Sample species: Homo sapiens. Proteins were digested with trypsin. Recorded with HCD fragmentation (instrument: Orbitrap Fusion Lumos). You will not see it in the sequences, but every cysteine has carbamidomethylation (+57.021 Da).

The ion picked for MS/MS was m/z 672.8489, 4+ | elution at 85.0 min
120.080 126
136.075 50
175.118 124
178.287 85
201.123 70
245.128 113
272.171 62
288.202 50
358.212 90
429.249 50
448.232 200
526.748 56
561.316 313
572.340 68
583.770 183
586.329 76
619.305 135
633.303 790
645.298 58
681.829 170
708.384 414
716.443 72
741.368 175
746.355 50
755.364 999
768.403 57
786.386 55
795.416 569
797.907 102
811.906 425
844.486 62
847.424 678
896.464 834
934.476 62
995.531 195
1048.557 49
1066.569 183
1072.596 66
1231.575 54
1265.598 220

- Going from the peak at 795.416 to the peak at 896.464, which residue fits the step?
  Difference 101.048, in line with threonine (T) (residue mass 101.048).

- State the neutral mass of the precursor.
  2687.366 Da, calculated as (m/z − 1.00728) × 4.

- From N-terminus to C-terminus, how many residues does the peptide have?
  Length: 23 residues.

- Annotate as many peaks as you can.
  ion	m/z
y1	175.118
y2	288.202
y3	448.232
y4	561.316
y5	708.384
y6	795.416
y7	896.464
y8	995.531
y9	1066.569
b7	786.386
b9^2	526.748
b10^2	583.770
b11	1265.598
b11^2	633.303
b12^2	681.829
b13^2	755.364
b14^2	811.906
b15^2	847.424
y9-H2O	1048.557
b13-H2O^2	746.355
int VT	201.123
int FP	245.128
int PFI	358.212
int PFIA	429.249
imm. F	120.080

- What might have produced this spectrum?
  ERFPGAQHENVPFIAVTSFLCLR [secure, 99%]

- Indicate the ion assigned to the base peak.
  The ion at m/z 755.364 is b13^2, corresponding to the first 13 residues (ERFPGAQHENVPF), charge 2+.

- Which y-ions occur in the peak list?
  y1, y2, y3, y4, y5, y6, y7, y8 and y9.

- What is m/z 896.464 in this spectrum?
  Ion y7 is the peak at m/z 896.464: the last 7 residues (TSFLCLR), charge 1+.

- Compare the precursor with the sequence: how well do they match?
  Calculated m/z 672.8483 implies an error of +0.8 ppm.